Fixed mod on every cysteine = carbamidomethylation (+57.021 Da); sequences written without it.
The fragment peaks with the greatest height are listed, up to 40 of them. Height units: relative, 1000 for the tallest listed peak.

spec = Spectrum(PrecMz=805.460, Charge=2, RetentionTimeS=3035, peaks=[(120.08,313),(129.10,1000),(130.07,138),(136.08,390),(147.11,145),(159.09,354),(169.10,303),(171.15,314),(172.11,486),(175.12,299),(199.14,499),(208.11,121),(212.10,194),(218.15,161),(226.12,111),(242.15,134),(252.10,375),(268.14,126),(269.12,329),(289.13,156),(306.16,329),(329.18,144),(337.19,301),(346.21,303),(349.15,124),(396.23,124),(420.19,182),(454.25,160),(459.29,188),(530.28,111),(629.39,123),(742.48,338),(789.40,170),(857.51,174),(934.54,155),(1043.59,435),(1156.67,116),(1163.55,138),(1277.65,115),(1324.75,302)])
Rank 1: [Carbamyl]-KNPALWDLGIIQAK
Estimated probability: 0.99
Competing matches: -
Formula: C74H120N20O20; Calculated mass: 1608.8988 Da; Explained intensity: 50%; Bonds covered: 11 of 13; Taxon: Homo sapiens
Peaks accounted for:
y1-H2O: 129.10
y1: 147.11
immonium W: 159.09
b1: 172.11
y2: 218.15
b2-H2O: 268.14
b2-NH3: 269.12
y3-NH3: 329.18
y3: 346.21
int NPAL: 396.23
b4: 454.25
y4: 459.29
y6: 629.39
y7: 742.48
y8: 857.51
y9: 1043.59
y10: 1156.67
y12: 1324.75

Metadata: Sample: Homo sapiens. The protease used was trypsin. The experiment used HCD for fragmentation.